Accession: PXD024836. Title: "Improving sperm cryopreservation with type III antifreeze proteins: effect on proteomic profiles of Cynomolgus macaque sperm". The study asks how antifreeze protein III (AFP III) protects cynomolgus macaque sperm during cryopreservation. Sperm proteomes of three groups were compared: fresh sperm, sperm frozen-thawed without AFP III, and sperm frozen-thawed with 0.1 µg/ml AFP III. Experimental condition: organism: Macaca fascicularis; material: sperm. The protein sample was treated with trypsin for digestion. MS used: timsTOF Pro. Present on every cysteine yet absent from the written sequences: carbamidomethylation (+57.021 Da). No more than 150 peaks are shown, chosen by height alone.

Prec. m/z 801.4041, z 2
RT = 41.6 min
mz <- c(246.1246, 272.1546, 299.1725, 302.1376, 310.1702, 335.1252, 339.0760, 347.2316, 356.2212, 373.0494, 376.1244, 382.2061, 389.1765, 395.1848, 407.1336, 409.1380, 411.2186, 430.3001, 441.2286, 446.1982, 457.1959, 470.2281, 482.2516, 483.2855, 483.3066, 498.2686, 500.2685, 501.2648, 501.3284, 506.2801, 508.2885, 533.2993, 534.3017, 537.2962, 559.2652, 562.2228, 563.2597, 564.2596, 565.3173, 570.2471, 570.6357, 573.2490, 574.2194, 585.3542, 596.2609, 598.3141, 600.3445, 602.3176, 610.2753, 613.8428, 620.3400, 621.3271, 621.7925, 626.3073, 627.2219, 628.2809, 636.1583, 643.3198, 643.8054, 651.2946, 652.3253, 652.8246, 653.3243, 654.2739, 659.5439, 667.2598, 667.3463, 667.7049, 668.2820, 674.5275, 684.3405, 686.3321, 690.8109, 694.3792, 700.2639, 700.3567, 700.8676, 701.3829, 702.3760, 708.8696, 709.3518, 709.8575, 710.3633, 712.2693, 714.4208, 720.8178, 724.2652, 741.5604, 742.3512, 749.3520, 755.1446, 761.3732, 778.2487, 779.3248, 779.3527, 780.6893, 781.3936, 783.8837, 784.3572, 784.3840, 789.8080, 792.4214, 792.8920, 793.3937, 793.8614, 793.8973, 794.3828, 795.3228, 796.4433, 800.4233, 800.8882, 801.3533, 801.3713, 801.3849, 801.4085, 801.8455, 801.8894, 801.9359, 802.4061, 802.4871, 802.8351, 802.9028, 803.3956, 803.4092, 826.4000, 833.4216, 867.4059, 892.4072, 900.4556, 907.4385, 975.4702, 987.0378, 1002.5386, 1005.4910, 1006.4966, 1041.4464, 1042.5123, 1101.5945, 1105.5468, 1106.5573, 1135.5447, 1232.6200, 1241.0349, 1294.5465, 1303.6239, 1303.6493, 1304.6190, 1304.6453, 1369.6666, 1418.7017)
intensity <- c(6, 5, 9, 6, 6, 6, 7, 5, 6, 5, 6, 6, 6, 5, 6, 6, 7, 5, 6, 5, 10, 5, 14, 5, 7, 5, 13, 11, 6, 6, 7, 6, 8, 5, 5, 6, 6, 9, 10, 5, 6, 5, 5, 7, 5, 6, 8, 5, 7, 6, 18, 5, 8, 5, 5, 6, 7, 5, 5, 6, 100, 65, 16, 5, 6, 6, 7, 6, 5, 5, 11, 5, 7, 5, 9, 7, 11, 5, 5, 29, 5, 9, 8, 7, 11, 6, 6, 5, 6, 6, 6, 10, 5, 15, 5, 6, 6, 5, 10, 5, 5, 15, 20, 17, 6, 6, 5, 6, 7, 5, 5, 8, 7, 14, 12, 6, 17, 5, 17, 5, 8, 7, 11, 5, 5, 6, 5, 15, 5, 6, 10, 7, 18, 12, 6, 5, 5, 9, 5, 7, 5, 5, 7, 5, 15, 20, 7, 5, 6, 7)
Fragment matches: 299.1725 (b3), 347.2316 (y3), 533.2993 (y4), 598.3141 (a6), 602.3176 (y5-H2O), 620.3400 (y5), 626.3073 (b6), 643.3198 (y11-H2O 2+), 643.8054 (y11-NH3 2+), 652.3253 (y11 2+), 652.8246 (y11 2+ iso1), 653.3243 (y11 2+ iso2), 700.3567 (y12-NH3 2+), 701.3829 (y6-H2O), 702.3760 (y6-NH3), 708.8696 (y12 2+), 792.4214 (precursor-H2O 2+), 792.8920 (precursor-NH3 2+), 793.3937 (precursor-NH3 2+ iso1), 793.8973 (precursor-NH3 2+ iso2), 801.4085 (precursor 2+), 1105.5468 (y9), 1106.5573 (y9 iso1), 1303.6493 (y11), 1304.6453 (y11 iso1)
Peptide matches:
#1 GQIPTEEQVSWLSK [65%]